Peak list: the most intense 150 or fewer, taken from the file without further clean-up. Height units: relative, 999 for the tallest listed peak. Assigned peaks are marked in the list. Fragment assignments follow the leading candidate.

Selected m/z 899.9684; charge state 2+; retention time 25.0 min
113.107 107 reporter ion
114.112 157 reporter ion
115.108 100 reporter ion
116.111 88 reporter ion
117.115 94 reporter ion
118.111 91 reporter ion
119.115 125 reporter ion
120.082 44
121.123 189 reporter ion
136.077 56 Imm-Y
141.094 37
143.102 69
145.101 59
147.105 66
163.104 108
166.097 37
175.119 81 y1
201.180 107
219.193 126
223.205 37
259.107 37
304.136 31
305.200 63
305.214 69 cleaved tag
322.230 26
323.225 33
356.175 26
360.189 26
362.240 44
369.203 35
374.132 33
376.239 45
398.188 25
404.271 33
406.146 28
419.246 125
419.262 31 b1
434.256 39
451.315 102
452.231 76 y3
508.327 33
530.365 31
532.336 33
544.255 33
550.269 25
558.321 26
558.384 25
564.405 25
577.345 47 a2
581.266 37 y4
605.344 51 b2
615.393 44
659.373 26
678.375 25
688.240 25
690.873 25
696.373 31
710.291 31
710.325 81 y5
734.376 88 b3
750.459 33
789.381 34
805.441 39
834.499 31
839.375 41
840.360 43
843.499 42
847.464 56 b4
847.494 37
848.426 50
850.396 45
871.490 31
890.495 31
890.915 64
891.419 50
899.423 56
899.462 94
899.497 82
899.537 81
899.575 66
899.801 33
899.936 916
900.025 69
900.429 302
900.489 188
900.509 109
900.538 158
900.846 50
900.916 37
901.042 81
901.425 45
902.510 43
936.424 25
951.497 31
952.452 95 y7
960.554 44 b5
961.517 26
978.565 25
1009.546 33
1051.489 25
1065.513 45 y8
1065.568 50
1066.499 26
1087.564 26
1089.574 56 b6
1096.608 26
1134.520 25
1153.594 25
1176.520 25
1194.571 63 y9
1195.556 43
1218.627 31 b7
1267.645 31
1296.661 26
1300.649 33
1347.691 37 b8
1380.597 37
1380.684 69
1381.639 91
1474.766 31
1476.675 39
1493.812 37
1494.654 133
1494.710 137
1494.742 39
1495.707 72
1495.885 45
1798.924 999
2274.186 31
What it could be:
1. [iTRAQ8plex]-NWELIEEENYR | confident, 99%
Modified residues: an iTRAQ 8-plex tag on the N-terminus | Formula: C73[13C]7H119N20[15N]O26 | Error: +21.2 ppm | Intensity explained: 22% | Cleavages seen: 9 of 10 | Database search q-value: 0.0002 | Order not fixed by the main ion series: N9-Y10

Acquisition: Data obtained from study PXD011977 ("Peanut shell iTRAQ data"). The sample was taken from Arachis hypogaea. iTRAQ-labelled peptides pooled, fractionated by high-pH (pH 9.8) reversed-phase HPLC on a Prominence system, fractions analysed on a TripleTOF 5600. Experimental condition: run type: fraction series; material: shell; extract: high-pH reversed-phase peptide fraction; itraq channels: mixed treatment conditions. The digesting enzyme was trypsin. Measured on TripleTOF 5600.